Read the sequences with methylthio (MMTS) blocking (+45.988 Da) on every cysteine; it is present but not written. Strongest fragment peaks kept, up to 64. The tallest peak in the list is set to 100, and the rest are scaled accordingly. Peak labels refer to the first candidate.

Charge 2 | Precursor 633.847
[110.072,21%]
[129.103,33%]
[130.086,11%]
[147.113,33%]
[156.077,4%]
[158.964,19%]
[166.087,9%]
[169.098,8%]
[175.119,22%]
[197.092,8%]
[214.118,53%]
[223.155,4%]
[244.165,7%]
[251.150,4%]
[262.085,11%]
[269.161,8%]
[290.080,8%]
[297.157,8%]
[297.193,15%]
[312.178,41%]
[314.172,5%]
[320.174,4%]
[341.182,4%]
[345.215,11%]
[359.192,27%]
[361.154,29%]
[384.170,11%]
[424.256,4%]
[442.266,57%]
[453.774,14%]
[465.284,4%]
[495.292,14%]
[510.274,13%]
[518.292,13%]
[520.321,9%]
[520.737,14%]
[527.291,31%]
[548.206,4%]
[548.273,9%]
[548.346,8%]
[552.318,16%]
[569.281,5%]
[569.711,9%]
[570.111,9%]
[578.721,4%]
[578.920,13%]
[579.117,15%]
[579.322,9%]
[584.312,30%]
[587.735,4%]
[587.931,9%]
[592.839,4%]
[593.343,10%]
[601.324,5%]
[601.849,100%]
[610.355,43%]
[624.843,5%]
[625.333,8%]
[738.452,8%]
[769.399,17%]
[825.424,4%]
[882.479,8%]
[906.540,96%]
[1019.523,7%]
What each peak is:
ion	m/z
y1 +K	147.113
y3 +PT	345.215
y4 +P	442.266
y6 +PA	610.355
y7 +K	738.452
y9 +PA	906.540
y9(2+)	453.774
y10(2+) +M[+15.9949]	527.291
y11(2+) +N	584.312
b2 +VN	214.118
b3 +M[+15.9949]	361.154
b8	825.424
b10(2+) +PP	510.274
y1-18	129.103
y1-17	130.086
y4-18	424.256
y5-18	495.292
y11-64(2+)	552.318
b2-17	197.092
b3-64	297.157
b6-64	593.343
precursor-64(2+)	601.849
precursor-18(2+)	624.843
precursor-17(2+)	625.333
int(PA)	169.098
int(NM[+15.9949])	262.085
int(PAK)	297.193
int(PAKPA)	465.284
Peptide: VNM[+15.9949]PAKPAPPTK - 0.99
Molecular formula: C56H95N15O16S
Monoisotopic mass: 1265.6802 Da
Matched intensity: 64%
Backbone bonds with an ion: 9 of 11
Protein match: Cytoskeleton-associated protein 5 (CKAP5, Q14008)
Residues: 1078-1089
Taxon: Homo sapiens
Order not fixed by the main ion series: P4-A5, P7-A8

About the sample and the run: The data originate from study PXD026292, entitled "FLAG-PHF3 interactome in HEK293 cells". The sample is from Homo sapiens. Sample conditions: strain: HEK293T; material: cells (anti-FLAG immunoprecipitate); time: 48 h after transfection. The proteins had been digested by trypsin. Spectra were recorded on Q Exactive using HCD fragmentation.